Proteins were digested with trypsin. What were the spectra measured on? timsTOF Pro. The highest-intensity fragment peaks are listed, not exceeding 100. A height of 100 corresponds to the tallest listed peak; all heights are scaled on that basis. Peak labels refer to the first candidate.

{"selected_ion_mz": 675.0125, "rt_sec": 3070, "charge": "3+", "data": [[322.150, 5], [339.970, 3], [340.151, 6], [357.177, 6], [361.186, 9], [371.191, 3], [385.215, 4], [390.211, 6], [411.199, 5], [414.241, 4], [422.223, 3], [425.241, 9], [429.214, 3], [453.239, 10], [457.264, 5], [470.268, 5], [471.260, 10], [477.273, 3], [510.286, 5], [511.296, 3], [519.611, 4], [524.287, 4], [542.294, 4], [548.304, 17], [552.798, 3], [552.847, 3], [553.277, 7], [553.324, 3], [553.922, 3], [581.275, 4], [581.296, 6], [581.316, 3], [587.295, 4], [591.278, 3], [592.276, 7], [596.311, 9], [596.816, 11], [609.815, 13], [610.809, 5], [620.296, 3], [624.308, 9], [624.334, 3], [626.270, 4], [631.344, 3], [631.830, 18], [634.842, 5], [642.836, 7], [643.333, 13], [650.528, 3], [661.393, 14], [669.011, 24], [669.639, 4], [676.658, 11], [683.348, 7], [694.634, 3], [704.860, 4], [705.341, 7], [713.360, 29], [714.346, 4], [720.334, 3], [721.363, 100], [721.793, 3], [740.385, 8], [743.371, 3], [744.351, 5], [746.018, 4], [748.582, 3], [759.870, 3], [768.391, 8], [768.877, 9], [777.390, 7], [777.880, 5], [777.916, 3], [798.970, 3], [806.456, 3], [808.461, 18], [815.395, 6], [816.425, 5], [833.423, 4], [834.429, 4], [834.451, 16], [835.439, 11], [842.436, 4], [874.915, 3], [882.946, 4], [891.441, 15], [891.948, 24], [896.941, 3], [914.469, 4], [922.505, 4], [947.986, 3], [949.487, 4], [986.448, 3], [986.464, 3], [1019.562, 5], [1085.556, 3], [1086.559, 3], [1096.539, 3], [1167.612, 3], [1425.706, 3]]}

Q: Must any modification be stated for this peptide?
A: Modifications to report: none.

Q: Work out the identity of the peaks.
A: {"390.211": "y3", "553.277": "y4", "624.308": "y5", "721.363": "y6", "361.186": "y6^2", "834.451": "y7", "1019.562": "y9", "510.286": "y9^2", "596.311": "y11^2", "631.830": "y12^2", "1425.706": "y13", "713.360": "y13^2", "777.390": "y14^2", "891.441": "y16^2", "947.986": "y17^2", "357.177": "b3", "768.391": "y14-H2O^2", "768.877": "y14-NH3^2", "340.151": "b3-NH3", "453.239": "b4-NH3", "581.296": "b5-NH3", "743.371": "b6-H2O", "744.351": "b6-NH3", "815.395": "b7-NH3", "986.464": "b9-H2O", "642.836": "b12-H2O^2", "643.333": "b12-NH3^2", "669.011": "precursor-H2O^3", "596.816": "y11^2 M+1", "891.948": "y16^2 M+1"}

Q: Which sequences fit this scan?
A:
1. QLDLQYAGDGKLPAYNTR, 99%

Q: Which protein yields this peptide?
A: Coiled-coil domain-containing protein 151 (EDS130_LOCUS13410, A0A814A8K1, Adineta ricciae), residues 488 to 505.

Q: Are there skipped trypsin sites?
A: 1 in total, after K11.